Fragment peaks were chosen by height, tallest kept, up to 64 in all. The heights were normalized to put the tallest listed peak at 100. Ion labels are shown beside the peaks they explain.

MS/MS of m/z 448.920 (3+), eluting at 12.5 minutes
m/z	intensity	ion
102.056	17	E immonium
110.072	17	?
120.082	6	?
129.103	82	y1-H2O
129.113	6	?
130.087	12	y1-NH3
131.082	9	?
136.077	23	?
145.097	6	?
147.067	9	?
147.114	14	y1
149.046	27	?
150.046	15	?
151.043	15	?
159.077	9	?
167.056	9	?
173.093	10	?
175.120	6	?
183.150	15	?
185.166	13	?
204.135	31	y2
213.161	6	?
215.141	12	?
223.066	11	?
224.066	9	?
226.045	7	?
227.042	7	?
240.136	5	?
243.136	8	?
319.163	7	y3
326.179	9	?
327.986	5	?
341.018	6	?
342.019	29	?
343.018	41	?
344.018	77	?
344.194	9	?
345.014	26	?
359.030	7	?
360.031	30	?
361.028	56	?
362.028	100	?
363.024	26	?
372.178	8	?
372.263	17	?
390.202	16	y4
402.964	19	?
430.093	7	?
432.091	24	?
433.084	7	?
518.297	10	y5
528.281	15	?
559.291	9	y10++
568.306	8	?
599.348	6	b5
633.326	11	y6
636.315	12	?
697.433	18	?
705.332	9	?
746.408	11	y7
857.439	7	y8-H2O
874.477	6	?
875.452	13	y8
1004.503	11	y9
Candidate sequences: {"KVLEEIDKAN(deam)GK": "90%"}
Modified residues: deamidation on N10
Intensity explained: 24%
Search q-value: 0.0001
Taxon: Saccharomyces cerevisiae
Neutral mass: 1343.738 Da

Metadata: Biological source: Saccharomyces cerevisiae. Experimental condition: material: mitochondria; genotype: fmp40 deletion; method: Orbitrap Exploris 480, DDA positive mode. The digestion used trypsin. Precursors were fragmented using HCD.